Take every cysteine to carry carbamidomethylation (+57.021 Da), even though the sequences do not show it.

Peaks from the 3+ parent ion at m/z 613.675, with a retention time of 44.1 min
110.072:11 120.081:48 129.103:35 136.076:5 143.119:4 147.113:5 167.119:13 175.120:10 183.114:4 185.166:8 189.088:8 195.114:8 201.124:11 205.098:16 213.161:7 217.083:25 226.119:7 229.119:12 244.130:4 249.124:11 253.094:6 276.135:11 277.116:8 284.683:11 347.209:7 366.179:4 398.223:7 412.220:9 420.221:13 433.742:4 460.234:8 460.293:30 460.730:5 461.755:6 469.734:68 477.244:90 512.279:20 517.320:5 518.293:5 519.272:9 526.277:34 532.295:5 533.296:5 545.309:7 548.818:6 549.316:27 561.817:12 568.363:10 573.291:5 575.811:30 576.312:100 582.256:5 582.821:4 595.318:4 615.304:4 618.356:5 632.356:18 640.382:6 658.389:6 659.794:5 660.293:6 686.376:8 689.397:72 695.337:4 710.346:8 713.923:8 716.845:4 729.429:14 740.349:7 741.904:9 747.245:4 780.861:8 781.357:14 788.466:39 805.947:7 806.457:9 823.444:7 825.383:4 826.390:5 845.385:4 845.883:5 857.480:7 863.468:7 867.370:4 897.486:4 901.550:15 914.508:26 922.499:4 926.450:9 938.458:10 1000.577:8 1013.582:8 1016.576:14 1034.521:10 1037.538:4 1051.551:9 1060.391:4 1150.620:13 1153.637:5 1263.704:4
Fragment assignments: y6 (576.31) | y5 (477.24) | y7 (689.40) | b8^2+ (469.73) | y8 (788.47) | b9^2+ (526.28) | b10^2+ (575.81) | int(SQ[Deamidated]) (217.08) | b11^2+ (632.36) | y9 (901.55) | y10 (1016.58) | b10 (1150.62) | y4 (420.22) | b2 (229.12) | imm H (110.07) | a2 (201.12) | y1 (175.12) | b9-NH3 (1034.52) | b8 (938.46) | b7^2+ (412.22) | y14^2+ (741.90) | b9 (1051.55) | int(ST) (189.09) | int(IV-CO) (185.17) | b6 (686.38) | y15^2+ (805.95) | y16^2+ (863.47) | int(IV) (213.16) | int(HD) (253.09) | b5 (573.29) | y11 (1153.64) | b8-H2O^2+ (460.73) | b11 (1263.70) | int(IHD) (366.18) | int(DK) (244.13)
Potential peptides:
#1 LDKSQ[Deamidated]IHDIVLVGGSTR | 99%
Modified residues: deamidation on Q5 | Matched intensity: 55% | Source protein: Heat shock cognate 71 kDa protein (HSPA8, P11142) | Neutral mass: 1838.003 Da | Order not shown by the fragments: S4-Q5, G14-T16

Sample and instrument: Organism of origin: Homo sapiens. The proteins underwent trypsin digestion. MS2 fragmentation method: HCD.